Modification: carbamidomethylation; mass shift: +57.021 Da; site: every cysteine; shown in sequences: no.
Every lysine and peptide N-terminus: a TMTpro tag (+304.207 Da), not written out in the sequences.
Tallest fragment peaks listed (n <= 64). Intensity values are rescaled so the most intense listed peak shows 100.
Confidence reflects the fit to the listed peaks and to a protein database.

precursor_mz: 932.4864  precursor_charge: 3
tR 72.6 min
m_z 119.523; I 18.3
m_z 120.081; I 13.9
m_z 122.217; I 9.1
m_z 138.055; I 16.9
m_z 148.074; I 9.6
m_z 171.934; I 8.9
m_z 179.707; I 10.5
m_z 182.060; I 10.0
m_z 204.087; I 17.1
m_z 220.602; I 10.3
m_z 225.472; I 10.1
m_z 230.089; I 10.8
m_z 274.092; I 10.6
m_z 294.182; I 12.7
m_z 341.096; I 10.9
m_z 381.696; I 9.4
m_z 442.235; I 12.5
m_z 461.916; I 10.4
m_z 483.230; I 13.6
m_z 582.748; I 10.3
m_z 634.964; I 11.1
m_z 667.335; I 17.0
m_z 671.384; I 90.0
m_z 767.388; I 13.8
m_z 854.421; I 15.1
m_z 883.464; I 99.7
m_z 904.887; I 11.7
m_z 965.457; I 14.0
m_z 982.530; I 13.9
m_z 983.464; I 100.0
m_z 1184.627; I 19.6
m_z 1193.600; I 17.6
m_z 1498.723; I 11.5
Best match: GFEESEPLTGFLTTVPDGPTQLR 90%
Mods: only the fixed ones
Elemental formula: C119[13C]7H196N28[15N]2O41
Precursor error: +0.9 ppm
Matched intensity: 61%
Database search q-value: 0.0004
Protein: Tenascin-X (TNXB, P22105)
Position in protein: 3830-3852
Protein's organism: Homo sapiens
Stretches of unproven order: G1-E4, P7-L8, T9-L12, P16-D17, G18-R23
Fragment ions: 671.384 y6, 883.464 y8 +PD, 442.235 y8++, 982.530 y9 +V, 1184.627 y11 +TT, 767.388 b4, 854.421 b5 +S, 983.464 b6 +E, 1193.600 b8 +PL, 965.457 b6-H2O, 120.081 imm(F)

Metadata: organism=Homo sapiens. Conditions of this sample: material: aortic valve leaflet; extract: guanidine HCl extract, glycopeptide enriched (HILIC-Z); multiplexed groups: control valve, noncalcified and calcified regions of diseased valve, pooled reference. Cleaved with trypsin. MS2 spectra: HCD, acquired on Orbitrap Ascend.